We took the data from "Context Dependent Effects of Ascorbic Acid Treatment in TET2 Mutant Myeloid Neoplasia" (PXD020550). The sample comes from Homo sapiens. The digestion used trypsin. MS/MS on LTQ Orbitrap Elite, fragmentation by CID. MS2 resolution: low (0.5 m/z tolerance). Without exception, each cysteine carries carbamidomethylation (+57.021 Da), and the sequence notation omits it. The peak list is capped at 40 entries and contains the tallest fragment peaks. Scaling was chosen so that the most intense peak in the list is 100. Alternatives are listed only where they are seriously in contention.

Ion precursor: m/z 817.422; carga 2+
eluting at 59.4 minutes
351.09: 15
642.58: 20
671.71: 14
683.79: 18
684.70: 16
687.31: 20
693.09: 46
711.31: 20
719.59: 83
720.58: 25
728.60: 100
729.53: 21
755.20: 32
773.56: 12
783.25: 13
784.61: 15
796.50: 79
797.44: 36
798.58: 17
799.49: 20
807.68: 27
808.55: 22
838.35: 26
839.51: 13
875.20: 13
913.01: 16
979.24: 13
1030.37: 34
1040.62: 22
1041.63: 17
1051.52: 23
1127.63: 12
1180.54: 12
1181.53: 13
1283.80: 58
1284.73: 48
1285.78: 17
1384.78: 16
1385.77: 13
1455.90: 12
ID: LGLK[+42.0106]EGRPFSGVTAC
Match probability: 99%
Not ruled out: none in contention
Modified residues: acetylation on K4; Source protein: Methylcytosine dioxygenase TET2 (TET2, Q6N021); Measured neutral mass: 1632.829 Da
Fragment assignments: {"y3": 351.09, "b12++": 642.58, "b13++": 693.09, "b14++": 728.60, "b7": 796.50, "b7 iso1": 797.44, "y8": 838.35, "y8 iso1": 839.51, "b9": 1040.62, "b9 iso1": 1041.63, "y10": 1051.52, "b10": 1127.63, "y11": 1180.54, "b12": 1283.80, "b12 iso1": 1284.73, "b13": 1384.78, "b13 iso1": 1385.77, "b14": 1455.90}